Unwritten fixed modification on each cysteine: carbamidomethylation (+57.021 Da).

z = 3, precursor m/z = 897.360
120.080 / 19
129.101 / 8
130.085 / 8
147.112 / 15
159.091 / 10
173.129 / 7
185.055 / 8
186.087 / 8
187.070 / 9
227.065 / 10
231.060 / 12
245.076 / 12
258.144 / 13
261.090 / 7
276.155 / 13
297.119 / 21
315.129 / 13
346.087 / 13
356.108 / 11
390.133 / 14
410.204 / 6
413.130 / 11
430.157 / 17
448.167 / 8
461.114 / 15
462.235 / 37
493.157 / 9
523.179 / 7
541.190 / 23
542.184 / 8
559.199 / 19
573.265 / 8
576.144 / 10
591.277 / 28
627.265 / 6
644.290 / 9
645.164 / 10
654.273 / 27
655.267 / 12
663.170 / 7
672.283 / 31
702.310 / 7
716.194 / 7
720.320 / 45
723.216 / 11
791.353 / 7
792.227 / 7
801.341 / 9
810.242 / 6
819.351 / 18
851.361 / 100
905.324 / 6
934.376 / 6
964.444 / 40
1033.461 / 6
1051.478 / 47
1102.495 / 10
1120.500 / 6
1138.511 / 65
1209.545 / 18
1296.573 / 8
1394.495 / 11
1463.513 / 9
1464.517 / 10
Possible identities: {"EDEGQLFDDDDDSASSLMEEWEK": "secure"}
Modifications: none; Chemical formula: C111H160N26O50S; Matched intensity: 86%; Cleavages seen: 16 of 22; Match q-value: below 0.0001; Source protein: Emp24/gp25L/p24 family protein (TGME49_310750, A0A125YIQ0); Order taken from the database: E1-D2, E3-Q5
Peak labels: y1 = 147.11, y2 = 276.16, y3 = 462.24, y4 = 591.28, y5 = 720.32, y6 = 851.36, y7 = 964.44, y8 = 1051.48, y9 = 1138.51, y10 = 1209.55, y11 = 1296.57, b2 = 245.08, b5 = 559.20, b6 = 672.28, b7 = 819.35, b8 = 934.38, b12 = 1394.50, y1-H2O = 129.10, y1-NH3 = 130.09, y2-H2O = 258.14, y4-H2O = 573.27, y5-H2O = 702.31, y8-H2O = 1033.46, y9-H2O = 1120.50, b2-H2O = 227.07, b3-H2O = 356.11, b4-H2O = 413.13, b5-H2O = 541.19, b6-H2O = 654.27, b7-H2O = 801.34, b13-H2O = 1463.51, a6 = 644.29, a7 = 791.35, int(GQ) = 186.09, int(EG) = 187.07, int(DD) = 231.06, int(ME) = 261.09, int(EGQ-H2O) = 297.12, int(EGQ) = 315.13, int(DDD) = 346.09, int(MEE) = 390.13, int(DEGQ) = 430.16, int(DDDD) = 461.11, int(FDDD) = 493.16, immonium F = 120.08, immonium W = 159.09, b13-H2O+i = 1464.52

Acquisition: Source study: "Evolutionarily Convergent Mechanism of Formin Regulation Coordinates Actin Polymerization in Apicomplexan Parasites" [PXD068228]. Sample: Toxoplasma gondii ME49. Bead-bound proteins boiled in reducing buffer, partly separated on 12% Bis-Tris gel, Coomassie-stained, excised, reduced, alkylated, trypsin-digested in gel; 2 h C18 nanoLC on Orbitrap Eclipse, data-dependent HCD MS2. Sample details: strain: ME49; extract: in-gel tryptic digest. Cleaved with trypsin. Tandem mass spectra were obtained on Orbitrap Eclipse.